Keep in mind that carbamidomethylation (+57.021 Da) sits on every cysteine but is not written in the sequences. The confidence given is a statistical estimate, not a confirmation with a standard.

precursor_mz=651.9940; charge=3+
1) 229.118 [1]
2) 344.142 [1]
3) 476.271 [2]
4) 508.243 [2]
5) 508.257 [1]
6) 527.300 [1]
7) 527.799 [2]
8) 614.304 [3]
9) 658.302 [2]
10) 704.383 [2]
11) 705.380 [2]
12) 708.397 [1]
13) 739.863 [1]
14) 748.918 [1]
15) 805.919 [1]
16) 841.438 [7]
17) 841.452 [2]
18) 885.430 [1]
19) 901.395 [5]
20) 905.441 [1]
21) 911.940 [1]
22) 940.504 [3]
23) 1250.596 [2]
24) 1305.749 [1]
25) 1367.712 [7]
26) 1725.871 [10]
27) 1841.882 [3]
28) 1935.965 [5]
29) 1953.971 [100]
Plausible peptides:
#1 LDDDKAQDIVHIDLTDK, 99%
Modified residues: none
Calculated monoisotopic mass: 1952.9691 Da
Explained intensity: 86%
Bond coverage: 10 of 16
Source protein: Ribosomal silencing factor RsfS (rsfS, A0A0H3CCI2)
Observed mass: 1952.960 Da
Order not shown by the fragments: D4-K5, Q7-D8, I12-D13, L14-K17
Peak annotations:
mz,ion
229.118,b2
344.142,b3
476.271,y4
527.300,y9²⁺
614.304,y16³⁺
658.302,b6
704.383,y6
739.863,b13²⁺
805.919,y14²⁺
841.438,y7
901.395,b8
911.940,y16-H2O²⁺
940.504,y8
1250.596,b11
1367.712,y12
1725.871,y15
1953.971,p

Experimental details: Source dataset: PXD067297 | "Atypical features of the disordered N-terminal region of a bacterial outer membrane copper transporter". organism=Caulobacter vibrioides NA1000. Experimental condition: strain: NA1000; medium: PYE. The proteins had been digested by trypsin. Instrument used: timsTOF Pro.